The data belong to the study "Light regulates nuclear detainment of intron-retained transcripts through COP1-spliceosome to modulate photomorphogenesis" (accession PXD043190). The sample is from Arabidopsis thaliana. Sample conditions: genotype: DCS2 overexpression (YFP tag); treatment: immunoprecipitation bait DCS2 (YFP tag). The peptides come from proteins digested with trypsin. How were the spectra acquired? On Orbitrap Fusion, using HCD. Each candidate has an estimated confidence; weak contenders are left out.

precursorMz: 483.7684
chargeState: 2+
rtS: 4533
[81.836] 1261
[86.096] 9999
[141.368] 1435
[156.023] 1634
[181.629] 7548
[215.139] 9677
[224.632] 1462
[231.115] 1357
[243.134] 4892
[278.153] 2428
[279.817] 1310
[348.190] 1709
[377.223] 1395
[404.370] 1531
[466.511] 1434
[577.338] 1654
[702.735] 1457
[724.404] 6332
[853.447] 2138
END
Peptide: LEFTVVMK 50%; or IEFTVVMK 50%
Observed mass: 965.522 Da
Assigned peaks for the first candidate:
- y2, 278.153
- y3, 377.223
- y5, 577.338
- y6, 724.404
- y7, 853.447
- b2, 243.134
- a2, 215.139
- VM internal, 231.115
- FTV internal, 348.190
- L/I immonium, 86.096